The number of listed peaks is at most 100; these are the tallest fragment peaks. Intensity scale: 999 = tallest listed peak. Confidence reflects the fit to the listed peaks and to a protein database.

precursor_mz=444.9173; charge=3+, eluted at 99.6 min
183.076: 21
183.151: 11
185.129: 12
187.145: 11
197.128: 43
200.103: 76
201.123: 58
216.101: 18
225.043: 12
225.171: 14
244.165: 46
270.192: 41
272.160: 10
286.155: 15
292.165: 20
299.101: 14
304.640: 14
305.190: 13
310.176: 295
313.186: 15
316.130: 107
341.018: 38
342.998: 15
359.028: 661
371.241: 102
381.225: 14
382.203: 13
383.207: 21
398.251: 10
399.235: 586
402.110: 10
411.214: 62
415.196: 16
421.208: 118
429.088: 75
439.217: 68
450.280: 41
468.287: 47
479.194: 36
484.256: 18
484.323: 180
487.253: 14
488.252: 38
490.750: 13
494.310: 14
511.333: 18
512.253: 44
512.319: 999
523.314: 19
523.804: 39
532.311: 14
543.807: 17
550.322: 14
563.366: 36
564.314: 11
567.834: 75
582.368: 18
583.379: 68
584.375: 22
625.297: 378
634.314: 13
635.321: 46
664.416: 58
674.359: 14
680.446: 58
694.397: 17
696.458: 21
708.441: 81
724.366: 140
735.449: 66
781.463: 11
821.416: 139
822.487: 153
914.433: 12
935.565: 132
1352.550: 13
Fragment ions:
- 310.176: y2 +YK
- 439.217: y3 +E
- 625.297: y4 +W
- 724.366: y5 +V
- 821.416: y6 +P
- 411.214: y6++
- 270.192: b2 +RL
- 399.235: b3 +Q(deam)
- 512.319: b4 +L
- 305.190: b5++ +P
- 708.441: b6 +V
- 292.165: y2-H2O
- 421.208: y3-H2O
- 304.640: y4-NH3++
- 381.225: b3-H2O
- 494.310: b4-H2O
- 371.241: a3
- 484.323: a4
- 680.446: a6
- 197.128: int. PV
- 286.155: int. VW
- 316.130: int. WE
- 383.207: int. PVW
- 415.196: int. VWE
- 479.194: int. WEY
- 512.253: int. PVWE
Peptide candidates:
1) RLQ(deam)LPVWEYK (prob. 99%)
PTMs: deamidation on Q3
Calculated mass: 1331.7238 Da
Precursor error: +4.7 ppm
Matched intensity: 62%
Cleavages seen: 7 of 9
Protein match: ATP-dependent RNA helicase DHX15 (DHX15, O43143)
Measured neutral mass: 1331.730 Da
Further peaks fit a co-eluting peptide: RGLALALFGGEPK (3+), giving y2 244.165, b4 398.251, y5 487.253, b5 511.333, b6 582.368

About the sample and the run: Sample origin: Homo sapiens. The sample: run type: fraction series; material: cell lysate tryptic digest; method: 2D SCX-RP UHPLC-MS/MS, long gradients; fraction: SCX 100 mM salt step. Peptides were generated by digestion with trypsin. Note that fragmentation was by HCD.